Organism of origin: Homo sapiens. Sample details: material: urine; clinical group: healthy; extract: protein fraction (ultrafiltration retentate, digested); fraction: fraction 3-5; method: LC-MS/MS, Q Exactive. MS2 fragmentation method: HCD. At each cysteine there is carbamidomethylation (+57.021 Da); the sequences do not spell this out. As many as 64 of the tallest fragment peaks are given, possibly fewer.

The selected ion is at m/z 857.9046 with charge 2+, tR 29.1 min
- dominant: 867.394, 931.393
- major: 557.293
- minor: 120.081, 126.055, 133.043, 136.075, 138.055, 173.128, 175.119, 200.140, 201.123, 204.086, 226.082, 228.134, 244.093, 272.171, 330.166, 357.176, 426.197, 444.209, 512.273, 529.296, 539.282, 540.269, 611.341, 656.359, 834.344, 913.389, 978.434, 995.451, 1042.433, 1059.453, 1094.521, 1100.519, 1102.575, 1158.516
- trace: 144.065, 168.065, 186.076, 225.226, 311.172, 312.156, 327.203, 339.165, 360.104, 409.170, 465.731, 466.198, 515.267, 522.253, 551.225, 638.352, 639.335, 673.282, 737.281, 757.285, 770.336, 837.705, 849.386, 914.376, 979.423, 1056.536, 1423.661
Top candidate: SLENIVQPPGEM[+15.9949]NDR
P(correct): 0.99
Molecular formula: C70H115N21O27S | Calculated mass: 1713.7992 Da | Precursor error: -2.7 ppm | Cleavages seen: 10 of 14 | Protein: C3a anaphylatoxin chemotactic receptor (C3AR1, Q16581) | Location: 196-210 | Taxon: Homo sapiens | Residues whose order the peaks leave open: S1-L2, G10-E11, M12-D14
Ion assignments: {"175.119": "y1", "551.225": "y4", "737.281": "y6", "834.344": "y7", "931.393": "y8", "466.198": "y8++", "1059.453": "y9", "1158.516": "y10", "201.123": "b2", "330.166": "b3", "444.209": "b4", "557.293": "b5", "656.359": "b6", "867.394": "y8-CH4SO", "913.389": "y8-H2O", "995.451": "y9-CH4SO", "1042.433": "y9-NH3", "1094.521": "y10-CH4SO", "312.156": "b3-H2O", "426.197": "b4-H2O", "539.282": "b5-H2O", "540.269": "b5-NH3", "638.352": "b6-H2O", "639.335": "b6-NH3", "173.128": "a2", "529.296": "a5", "849.386": "parent-NH3++", "200.140": "NI-CO internal", "226.082": "EN-H2O internal", "228.134": "NI internal", "244.093": "EN internal", "327.203": "NIV internal", "339.165": "LEN-H2O internal", "357.176": "LEN internal"}